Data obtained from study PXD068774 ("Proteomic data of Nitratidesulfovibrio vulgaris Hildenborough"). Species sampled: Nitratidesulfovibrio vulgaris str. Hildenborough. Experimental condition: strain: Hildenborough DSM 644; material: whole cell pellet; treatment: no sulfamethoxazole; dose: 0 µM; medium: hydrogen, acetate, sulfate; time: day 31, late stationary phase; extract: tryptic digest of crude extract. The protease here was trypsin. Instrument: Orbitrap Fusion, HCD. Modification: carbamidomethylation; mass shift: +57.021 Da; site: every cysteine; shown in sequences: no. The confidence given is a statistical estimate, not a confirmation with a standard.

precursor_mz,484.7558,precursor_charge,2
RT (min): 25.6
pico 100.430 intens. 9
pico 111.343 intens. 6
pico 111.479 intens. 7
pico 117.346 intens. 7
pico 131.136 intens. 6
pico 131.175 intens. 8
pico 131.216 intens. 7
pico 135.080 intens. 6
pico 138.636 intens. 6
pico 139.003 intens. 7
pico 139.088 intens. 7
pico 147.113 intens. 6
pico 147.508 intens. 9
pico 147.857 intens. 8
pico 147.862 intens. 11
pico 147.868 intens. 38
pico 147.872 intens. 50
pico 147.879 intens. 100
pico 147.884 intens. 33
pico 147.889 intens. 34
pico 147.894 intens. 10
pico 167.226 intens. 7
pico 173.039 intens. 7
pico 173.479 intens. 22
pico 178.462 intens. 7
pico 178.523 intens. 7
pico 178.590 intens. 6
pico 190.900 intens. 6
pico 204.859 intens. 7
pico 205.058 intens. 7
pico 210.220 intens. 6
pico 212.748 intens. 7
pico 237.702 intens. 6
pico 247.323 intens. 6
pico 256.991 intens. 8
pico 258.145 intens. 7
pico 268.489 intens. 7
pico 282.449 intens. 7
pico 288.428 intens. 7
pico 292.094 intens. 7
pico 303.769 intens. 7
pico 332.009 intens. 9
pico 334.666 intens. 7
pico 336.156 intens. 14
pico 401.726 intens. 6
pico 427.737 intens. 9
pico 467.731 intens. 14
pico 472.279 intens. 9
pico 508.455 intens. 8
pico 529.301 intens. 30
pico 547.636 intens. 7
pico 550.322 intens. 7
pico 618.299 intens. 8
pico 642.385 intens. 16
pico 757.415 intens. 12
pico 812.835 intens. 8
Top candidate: NPDLGPVEK [90%]
PTMs: none
Formula: C42H69N11O15
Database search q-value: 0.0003
Protein's organism: Nitratidesulfovibrio vulgaris
Neutral mass: 967.497 Da
Order not fixed by the main ion series: P6-E8
Identified fragments: y1 = 147.113 | y2-H2O = 258.145 | y8++ = 427.737 | y4 = 472.279 | y5 = 529.301 | y6 = 642.385 | y7 = 757.415